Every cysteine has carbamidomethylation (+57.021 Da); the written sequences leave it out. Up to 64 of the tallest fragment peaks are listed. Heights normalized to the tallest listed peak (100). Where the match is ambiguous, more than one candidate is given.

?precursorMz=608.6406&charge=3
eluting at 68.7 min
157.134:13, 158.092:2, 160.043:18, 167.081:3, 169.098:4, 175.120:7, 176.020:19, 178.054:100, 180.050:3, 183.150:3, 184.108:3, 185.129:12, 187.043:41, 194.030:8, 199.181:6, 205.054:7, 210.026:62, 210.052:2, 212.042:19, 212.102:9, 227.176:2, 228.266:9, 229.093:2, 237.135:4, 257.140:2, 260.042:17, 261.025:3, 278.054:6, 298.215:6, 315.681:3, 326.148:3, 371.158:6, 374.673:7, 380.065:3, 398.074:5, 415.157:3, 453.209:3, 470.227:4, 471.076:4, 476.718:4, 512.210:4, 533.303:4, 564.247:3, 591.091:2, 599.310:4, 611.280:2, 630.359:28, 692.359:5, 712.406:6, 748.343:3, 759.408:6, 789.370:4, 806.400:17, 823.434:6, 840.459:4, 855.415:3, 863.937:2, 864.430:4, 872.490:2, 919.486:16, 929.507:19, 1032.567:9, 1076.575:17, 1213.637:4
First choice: PNNADVHFGLEPSASIR - firm
Modifications: none
Elemental formula: C79H122N24O26
Calculated monoisotopic mass: 1822.8962 Da
Precursor mass error: +2.1 ppm
Explained intensity: 22%
Backbone bonds with an ion: 12 of 16
Observed mass: 1822.900 Da
Cleavage: one end was not made by the enzyme
Assigned peaks: y1-NH3 158.092 | y1 175.120 | a2 184.108 | b2 212.102 | y6++ 315.681 | b3 326.148 | b7++ 374.673 | int. NNAD 415.157 | b9++ 476.718 | b5 512.210 | y5 533.303 | b6 611.280 | y6 630.359 | b7 748.343 | y7 759.408 | y16-NH3++ 855.415 | y16++ 863.937 | y8 872.490 | y9 929.507 | y10 1076.575 | y11 1213.637

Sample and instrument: Sample organism: Temnothorax nylanderi. The study asks how the cestode Anomotaenia brevis changes its ant intermediate host Temnothorax nylanderi, which lives longer and changes behaviour and colour when infected. Haemolymph proteomes of infected ants and uninfected ants were compared to find parasite-secreted proteins and shifts in host proteins. Protease for the digest: trypsin. These are HCD spectra acquired on Q Exactive HF.